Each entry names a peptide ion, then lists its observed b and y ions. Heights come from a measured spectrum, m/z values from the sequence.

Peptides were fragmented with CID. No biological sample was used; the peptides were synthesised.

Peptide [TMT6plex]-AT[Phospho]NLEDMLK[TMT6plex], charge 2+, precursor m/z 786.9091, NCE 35
301.207 60 b1
376.276 290 y1
482.221 120 b2
489.360 130 y2
546.302 20 y7^2
596.264 70 b3
620.400 759 y3
709.348 220 b4
735.427 250 y4
838.391 150 b5
864.470 280 y5
953.418 390 b6
977.554 160 y6
1084.458 50 b7
1091.597 999 y7
1197.542 110 b8

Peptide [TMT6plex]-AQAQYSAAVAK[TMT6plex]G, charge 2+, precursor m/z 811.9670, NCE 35
301.207 130 b1
429.266 310 b2
433.297 200 y2
500.303 180 b3
504.334 400 y3
603.403 230 y4
628.362 450 b4
674.440 290 y5
745.477 240 y6
774.451 999 b11^2
791.425 290 b5
832.509 380 y7
878.457 210 b6
949.494 260 b7
995.572 410 y8
1020.531 420 b8
1119.600 430 b9
1123.631 230 y9
1190.637 220 b10
1194.668 280 y10
1322.727 190 y11

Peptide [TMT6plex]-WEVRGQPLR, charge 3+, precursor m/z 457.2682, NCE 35
175.119 70 y1
385.256 40 y3
400.734 40 b4^2
413.256 999 y7^2
416.250 20 b1
429.245 20 b5^2
493.274 80 b6^2
513.314 10 y4
541.801 20 b7^2
545.292 360 b2
570.336 80 y5
598.343 180 b8^2
644.361 20 b3

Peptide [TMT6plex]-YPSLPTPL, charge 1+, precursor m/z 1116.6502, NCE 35
393.234 250 b1
427.255 110 y4
490.286 30 b2
540.339 30 y5
577.318 290 b3
690.402 999 b4
724.424 440 y7
787.455 40 b5
888.503 609 b6
985.556 80 b7

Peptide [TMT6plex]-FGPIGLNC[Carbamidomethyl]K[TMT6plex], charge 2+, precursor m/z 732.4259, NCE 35
376.276 170 y1
377.239 440 b1
410.731 20 y5^2
434.260 350 b2
515.799 40 y7^2
531.313 40 b3
536.306 320 y2
544.310 60 y8^2
644.397 400 b4
650.349 539 y3
701.418 260 b5
763.433 180 y4
814.502 240 b6
820.455 859 y5
928.545 200 b7
933.539 100 y6
1030.592 559 y7
1087.613 999 y8
1088.576 420 b8

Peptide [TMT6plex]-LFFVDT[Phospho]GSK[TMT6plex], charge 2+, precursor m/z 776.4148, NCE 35
343.254 375 b1
376.276 229 y1
458.223 42 y6^2
463.308 167 y2
490.323 479 b2
520.329 729 y3
531.757 125 y7^2
605.291 21 y8^2
637.391 229 b3
701.343 208 y4
736.460 999 b4
816.370 62 y5
851.486 479 b5
915.439 42 y6
1032.500 21 b6
1062.507 104 y7
1176.554 62 b8
1209.575 146 y8

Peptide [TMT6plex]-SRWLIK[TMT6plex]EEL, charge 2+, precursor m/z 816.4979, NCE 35
317.202 20 b1
430.768 70 y5^2
473.303 60 b2
487.310 10 y6^2
621.908 160 b6^2
658.400 20 y8^2
659.383 20 b3
686.429 579 b7^2
747.445 120 y4
750.951 999 b8^2
772.467 70 b4
860.529 50 y5
885.551 80 b5
973.613 60 y6
1159.692 120 y7

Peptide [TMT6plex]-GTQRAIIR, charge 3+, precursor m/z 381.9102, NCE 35
175.119 576 y1
201.147 119 y3^2
236.666 22 y4^2
287.192 109 b1
288.203 261 y2
314.716 33 y5^2
336.703 489 b4^2
372.222 619 b5^2
388.239 174 b2
401.287 358 y3
428.764 912 b6^2
472.324 771 y4
485.306 999 b7^2
516.298 271 b3
628.425 22 y5
856.520 33 b6
857.532 11 y7

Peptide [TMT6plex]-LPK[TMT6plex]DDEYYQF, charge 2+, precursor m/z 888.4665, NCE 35
294.145 10 y2
343.254 200 b1
440.307 10 b2
457.208 539 y3
514.313 829 b5^2
578.834 370 b6^2
620.271 10 y4
660.366 539 b7^2
717.343 30 y9^2
741.898 579 b8^2
749.314 20 y5
797.565 60 b3
805.927 999 b9^2
864.341 10 y6
912.592 210 b4
1027.619 200 b5
1156.661 60 b6
1319.725 100 b7
1336.626 10 y8
1433.679 440 y9
1482.788 110 b8

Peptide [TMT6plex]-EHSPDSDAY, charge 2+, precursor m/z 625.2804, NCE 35
359.213 10 b1
398.195 50 b5^2
441.711 30 b6^2
455.177 20 y4
496.272 80 b2
499.225 719 b7^2
534.743 999 b8^2
583.304 140 b3
667.257 90 y6
754.289 30 y7
795.383 40 b5
882.415 10 b6
997.442 20 b7
1068.479 10 b8

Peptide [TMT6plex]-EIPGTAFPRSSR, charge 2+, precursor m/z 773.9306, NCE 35
262.151 20 y2
349.183 50 y3
359.213 859 b1
461.249 10 y8^2
472.297 829 b2
489.759 30 y9^2
505.284 10 y4
538.286 250 y10^2
569.350 40 b3
594.828 999 y11^2
599.843 90 b9^2
602.337 140 y5
626.371 60 b4
643.359 70 b10^2
686.875 300 b11^2
727.419 80 b5
749.405 230 y6
798.456 120 b6
820.442 50 y7
921.490 40 y8
945.524 210 b7
978.512 50 y9
1042.577 20 b8
1075.564 699 y10
1188.648 230 y11
1198.678 80 b9
1285.710 20 b10
1372.742 120 b11

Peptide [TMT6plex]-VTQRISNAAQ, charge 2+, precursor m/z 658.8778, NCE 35
218.114 20 y2
329.239 120 b1
403.194 10 y4
414.269 20 b5^2
430.286 60 b2
444.238 30 y8^2
457.785 40 b6^2
490.226 10 y5
514.806 350 b7^2
550.325 629 b8^2
558.345 90 b3
585.843 999 b9^2
603.310 30 y6
714.446 70 b4
759.411 50 y7
827.530 40 b5
887.469 70 y8
914.562 60 b6
988.517 330 y9
1028.605 40 b7
1099.642 60 b8
1170.679 210 b9

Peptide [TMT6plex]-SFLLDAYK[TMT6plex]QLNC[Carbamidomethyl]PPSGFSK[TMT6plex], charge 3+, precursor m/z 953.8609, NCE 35
317.202 30 b1
376.276 110 y1
377.718 30 y5^2
426.245 40 y6^2
463.308 110 y2
464.271 100 b2
474.771 310 y7^2
554.787 70 y8^2
577.355 140 b3
610.376 60 y3
611.808 20 y9^2
667.398 160 y4
668.350 70 y10^2
690.439 110 b4
698.916 140 b8^2
732.379 10 y11^2
754.430 270 y5
762.945 390 b9^2
805.466 669 b5
819.487 480 b10^2
851.482 370 y6
876.503 729 b6
911.008 410 y12^2
956.524 30 b12^2
992.540 150 y13^2
1005.050 80 b13^2
1028.058 999 y14^2
1039.566 100 b7
1085.572 180 y15^2
1097.093 90 b15^2
1108.566 270 y8
1125.603 50 b16^2
1142.114 210 y16^2
1198.656 30 y17^2
1199.137 120 b17^2
1222.609 260 y9
1242.654 60 b18^2
1335.693 130 y10
1396.824 50 b8
1463.751 50 y11
1524.883 30 b9
1637.967 10 b10
1752.010 70 b11
1821.009 20 y12
1912.040 90 b12

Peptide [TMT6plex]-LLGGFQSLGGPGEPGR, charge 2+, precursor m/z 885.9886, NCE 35
329.193 779 y3
343.254 480 b1
456.338 310 b2
458.236 30 y4
513.360 220 b3
515.257 30 y5
527.767 10 y11^2
570.381 230 b4
601.302 40 y12^2
612.310 260 y6
629.812 20 y13^2
658.323 10 y14^2
669.331 250 y7
714.865 40 y15^2
717.450 260 b5
726.353 519 y8
839.437 250 y9
845.508 689 b6
926.469 370 y10
932.540 300 b7
1045.624 370 b8
1054.528 150 y11
1102.646 360 b9
1159.667 330 b10
1201.596 110 y12
1258.617 270 y13
1313.741 70 b12
1315.639 909 y14
1428.723 639 y15
1442.784 999 b13
1596.858 70 b15